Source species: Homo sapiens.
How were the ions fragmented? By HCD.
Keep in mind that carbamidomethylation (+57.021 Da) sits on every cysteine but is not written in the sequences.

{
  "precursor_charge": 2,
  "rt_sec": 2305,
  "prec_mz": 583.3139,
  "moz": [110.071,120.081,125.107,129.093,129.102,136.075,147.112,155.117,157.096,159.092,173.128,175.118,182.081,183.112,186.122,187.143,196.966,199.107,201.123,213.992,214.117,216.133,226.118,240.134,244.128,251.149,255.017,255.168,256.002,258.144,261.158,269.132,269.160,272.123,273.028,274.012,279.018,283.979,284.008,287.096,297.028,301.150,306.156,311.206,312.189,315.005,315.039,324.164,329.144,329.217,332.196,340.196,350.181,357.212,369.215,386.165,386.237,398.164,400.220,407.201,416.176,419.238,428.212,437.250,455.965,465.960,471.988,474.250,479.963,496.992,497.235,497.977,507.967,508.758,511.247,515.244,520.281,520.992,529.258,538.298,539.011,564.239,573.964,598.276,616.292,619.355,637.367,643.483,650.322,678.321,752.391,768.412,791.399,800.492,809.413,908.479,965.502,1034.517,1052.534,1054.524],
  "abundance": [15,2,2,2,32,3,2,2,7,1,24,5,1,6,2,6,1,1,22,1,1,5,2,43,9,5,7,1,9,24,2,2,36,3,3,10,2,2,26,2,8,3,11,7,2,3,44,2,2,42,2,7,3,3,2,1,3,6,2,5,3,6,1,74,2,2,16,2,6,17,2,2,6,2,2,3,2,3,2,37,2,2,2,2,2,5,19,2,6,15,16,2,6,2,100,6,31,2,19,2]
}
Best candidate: LSGVGN[+0.9840]VTPAHL (confidence 99%)
Modifications: deamidation on N6
Molecular formula: C51H84N14O17
Precursor mass error: -0.5 ppm
Bonds covered: 11 of 11
Protein: Chymotrypsin-like protease CTRL-1 (CTRL, P40313)
Species: Homo sapiens
Neutral mass: 1164.613 Da
What each peak is: 110.071: imm H, 129.102: int. GV-CO, 157.096: int. GV, 173.128: a2, 183.112: b2-H2O, 199.107: int. TP, 201.123: b2, 214.117: int. GVG, 226.118: int. SGV-H2O, 240.134: b3-H2O, 244.128: int. SGV, 251.149: y2-H2O, 258.144: b3, 269.160: y2, 272.123: int. VGN[+0.9840], 301.150: int. SGVG, 306.156: int. PAH, 329.144: int. GVGN[+0.9840], 329.217: a4, 340.196: y3, 357.212: b4, 407.201: int. TPAH, 419.238: y4-H2O, 437.250: y4, 474.250: y10-H2O++, 508.758: b11-H2O++, 511.247: b6-H2O, 520.281: y5-H2O, 529.258: b6, 538.298: y5, 619.355: y6-H2O, 637.367: y6, 752.391: y7, 791.399: y8-H2O, 809.413: y8, 908.479: y9, 965.502: y10, 1034.517: b11, 1052.534: y11